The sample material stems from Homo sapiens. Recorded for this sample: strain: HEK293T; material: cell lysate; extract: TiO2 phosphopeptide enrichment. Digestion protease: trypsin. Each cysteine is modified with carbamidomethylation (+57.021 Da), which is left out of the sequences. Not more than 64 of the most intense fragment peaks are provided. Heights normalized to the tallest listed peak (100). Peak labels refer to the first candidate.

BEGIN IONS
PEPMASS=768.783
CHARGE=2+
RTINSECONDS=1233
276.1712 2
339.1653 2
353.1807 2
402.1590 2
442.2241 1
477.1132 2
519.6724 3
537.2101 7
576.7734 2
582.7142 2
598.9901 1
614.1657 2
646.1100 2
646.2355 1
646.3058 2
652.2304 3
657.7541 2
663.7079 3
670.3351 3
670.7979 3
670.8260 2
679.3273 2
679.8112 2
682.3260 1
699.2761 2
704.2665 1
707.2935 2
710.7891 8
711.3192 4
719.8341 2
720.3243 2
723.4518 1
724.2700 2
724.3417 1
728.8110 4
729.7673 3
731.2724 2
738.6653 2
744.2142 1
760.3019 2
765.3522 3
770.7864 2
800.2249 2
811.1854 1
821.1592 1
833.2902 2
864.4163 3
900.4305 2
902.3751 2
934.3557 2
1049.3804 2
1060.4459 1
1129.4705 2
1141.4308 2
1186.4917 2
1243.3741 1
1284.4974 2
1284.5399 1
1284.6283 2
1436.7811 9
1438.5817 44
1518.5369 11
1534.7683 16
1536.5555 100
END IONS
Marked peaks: y3 +Y[Phospho]FK at 537.21; y8 at 1060.45; b4 at 477.11; b5 +H at 614.17; b7 +EG at 800.22; b10 +TVY[Phospho] at 1243.37; y2-H2O at 276.17; y9-H3PO4 at 1129.47; y10-H3PO4 at 1186.49; b8-H3PO4(2+) at 402.16; b9-H3PO4 at 902.38; parent at 1536.56
Hits:
1) HDGS[Phospho]HEGTVY[Phospho]FK, 90%
PTMs: phosphorylation on S4 and phosphorylation on Y10; Molecular formula: C61H87N17O26P2; Monoisotopic mass: 1535.5483 Da; Explained intensity: 40%; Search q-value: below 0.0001; From protein: Tubulin-specific chaperone E (TBCE, Q15813); Residues: 49-60